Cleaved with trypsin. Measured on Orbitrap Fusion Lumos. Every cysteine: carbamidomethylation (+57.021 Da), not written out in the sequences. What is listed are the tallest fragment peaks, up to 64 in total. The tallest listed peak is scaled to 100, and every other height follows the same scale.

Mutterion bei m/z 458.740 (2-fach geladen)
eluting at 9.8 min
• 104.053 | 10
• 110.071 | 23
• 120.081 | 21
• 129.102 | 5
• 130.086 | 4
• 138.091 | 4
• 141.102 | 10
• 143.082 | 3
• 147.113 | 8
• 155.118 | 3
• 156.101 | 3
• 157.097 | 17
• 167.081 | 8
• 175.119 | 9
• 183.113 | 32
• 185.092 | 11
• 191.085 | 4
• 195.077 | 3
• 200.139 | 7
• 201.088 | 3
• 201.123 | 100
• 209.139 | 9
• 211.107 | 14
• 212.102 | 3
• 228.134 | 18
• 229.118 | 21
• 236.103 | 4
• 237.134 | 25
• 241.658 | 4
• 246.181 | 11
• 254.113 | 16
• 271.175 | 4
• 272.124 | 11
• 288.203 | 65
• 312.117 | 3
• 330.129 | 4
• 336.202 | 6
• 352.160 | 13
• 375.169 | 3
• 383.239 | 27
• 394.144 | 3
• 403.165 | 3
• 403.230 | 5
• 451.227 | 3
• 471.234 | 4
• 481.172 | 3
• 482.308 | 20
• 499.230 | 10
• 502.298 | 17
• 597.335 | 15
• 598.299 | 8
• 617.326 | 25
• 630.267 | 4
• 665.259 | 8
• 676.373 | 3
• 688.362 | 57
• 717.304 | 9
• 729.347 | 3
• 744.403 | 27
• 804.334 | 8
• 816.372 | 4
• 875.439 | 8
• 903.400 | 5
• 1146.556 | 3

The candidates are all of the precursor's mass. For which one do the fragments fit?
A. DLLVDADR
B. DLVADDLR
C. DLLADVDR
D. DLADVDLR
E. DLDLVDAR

Final answer: D, DLADVDLR. The matched b and y ions number 3 for A, 5 for B, 3 for C, 7 for D and 3 for E.

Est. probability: 99%
What each peak is: 201.12 = a2, 288.20 = y2, 688.36 = y6, 617.33 = y5, 229.12 = b2, 502.30 = y4, 211.11 = b2-H2O, 175.12 = y1, 403.23 = y3, 271.18 = y2-NH3, 330.13 = internal-DVD